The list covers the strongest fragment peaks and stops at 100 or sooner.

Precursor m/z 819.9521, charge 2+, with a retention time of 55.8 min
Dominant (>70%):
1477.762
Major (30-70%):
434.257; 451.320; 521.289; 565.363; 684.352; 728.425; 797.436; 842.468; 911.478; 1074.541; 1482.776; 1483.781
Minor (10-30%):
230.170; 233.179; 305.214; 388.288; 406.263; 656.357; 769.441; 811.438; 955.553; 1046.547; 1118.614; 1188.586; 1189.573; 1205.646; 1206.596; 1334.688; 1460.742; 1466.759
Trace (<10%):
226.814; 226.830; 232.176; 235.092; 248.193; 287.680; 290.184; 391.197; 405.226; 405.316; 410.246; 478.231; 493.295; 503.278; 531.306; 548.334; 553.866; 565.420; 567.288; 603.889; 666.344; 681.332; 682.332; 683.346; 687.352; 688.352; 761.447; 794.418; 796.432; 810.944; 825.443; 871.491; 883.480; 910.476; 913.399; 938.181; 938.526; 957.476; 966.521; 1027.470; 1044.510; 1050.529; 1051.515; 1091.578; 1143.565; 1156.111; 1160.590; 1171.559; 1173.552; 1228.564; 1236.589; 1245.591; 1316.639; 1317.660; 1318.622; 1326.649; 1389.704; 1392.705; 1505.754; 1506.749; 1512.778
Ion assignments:
451.320 y1 +K(+304.21)
565.363 y2 +N
728.425 y3 +Y
842.468 y4 +N
955.553 y5 +L
1118.614 y6 +Y
1205.646 y7 +S
434.257 b1 +(+304.21)-E
521.289 b2 +S
684.352 b3 +Y
797.436 b4 +L
911.478 b5 +N
1074.541 b6 +Y
1188.586 b7 +N
548.334 y2-NH3
825.443 y4-NH3
938.526 y5-NH3
503.278 b2-H2O
666.344 b3-H2O
1171.559 b7-NH3
406.263 a1
493.295 a2
656.357 a3
769.441 a4
883.480 a5
1046.547 a6
1160.590 a7
810.944 p-H2O(2+)
811.438 p-NH3(2+)
391.197 internal-YLN
478.231 internal-SYLN
305.214 tag ion
Suggested sequence: (+304.21)-ESYLNYNK(+304.21)
ID confidence: near certain, 99%
Modifications: a TMTpro tag on the N-terminus and a TMTpro tag on K8 | Formula: C62[13C]14H117N13[15N]4O22 | Cleavages seen: 7 of 7 | From protein: Pyruvate carboxylase (Bd3861, Q6MGR3) | Residues: 60-67 | Taxon: Bdellovibrio bacteriovorus | Neutral mass: 1637.890 Da | Stretches of unproven order: none

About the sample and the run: Sampled organism(s): Bdellovibrio bacteriovorus HD100. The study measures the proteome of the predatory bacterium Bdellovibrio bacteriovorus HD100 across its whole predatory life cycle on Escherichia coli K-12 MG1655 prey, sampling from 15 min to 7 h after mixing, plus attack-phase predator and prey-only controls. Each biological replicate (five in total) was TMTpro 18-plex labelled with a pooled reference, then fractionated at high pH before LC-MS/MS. Sample details: strain: HD100 and K-12 MG1655; material: cell pellet; genotype: wild type; medium: Ca/HEPES buffer. Proteolytic enzyme: trypsin. The peptides were measured on Orbitrap Fusion Lumos.